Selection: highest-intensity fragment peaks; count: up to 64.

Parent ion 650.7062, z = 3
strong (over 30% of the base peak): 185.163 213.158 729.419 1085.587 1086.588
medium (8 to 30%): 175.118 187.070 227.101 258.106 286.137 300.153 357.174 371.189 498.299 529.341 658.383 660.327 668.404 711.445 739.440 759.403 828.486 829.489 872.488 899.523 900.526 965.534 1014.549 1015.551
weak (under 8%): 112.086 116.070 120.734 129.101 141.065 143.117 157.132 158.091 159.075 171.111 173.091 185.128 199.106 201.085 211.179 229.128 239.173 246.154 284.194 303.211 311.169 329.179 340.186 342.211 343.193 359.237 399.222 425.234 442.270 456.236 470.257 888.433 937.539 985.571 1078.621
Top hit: RLLDLGAPEIIVNNEKR (prob. 0.90)
Calculated mass: 1949.1058 Da
Precursor mass error: -4.6 ppm
From protein: DNA-directed RNA polymerase subunit beta' (rpoC, Q8CJT1)
Position in protein: 356-372
Organism: Streptomyces coelicolor
Residues whose order the peaks leave open: R1-D4, L5-G6, P8-E9, V12-E15
Ions assigned: [(112.086, "immonium R-NH3"), (158.091, "y(1)-NH3"), (175.118, "y(1)"), (303.211, "y(2)"), (498.299, "b(4)"), (668.404, "b(6)"), (711.445, "a(7)"), (739.440, "b(7)"), (759.403, "y(6)"), (872.488, "y(7)"), (937.539, "a(9)"), (965.534, "b(9)"), (985.571, "y(8)"), (1078.621, "b(10)")]
Probably mixed in: VIADAVAEGLIAR, 2+, precursor 649.37. Ions: b(2) 213.158, y(2) 246.154, b(3) 284.194, y(3) 359.237, b(4) 399.222, b(5) 470.257, y(5) 529.341, y(6) 658.383, y(7) 729.419, y(8) 828.486, y(9) 899.523, y(10) 1014.549, y(11) 1085.587

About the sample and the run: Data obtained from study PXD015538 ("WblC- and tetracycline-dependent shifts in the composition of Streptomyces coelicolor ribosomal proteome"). The sample is from Streptomyces coelicolor A3(2). Recorded for this sample: strain: A3(2); material: 70S ribosome fraction; genotype: wild type; treatment: untreated. The protease used was trypsin. Instrument and fragmentation method: Q Exactive, HCD.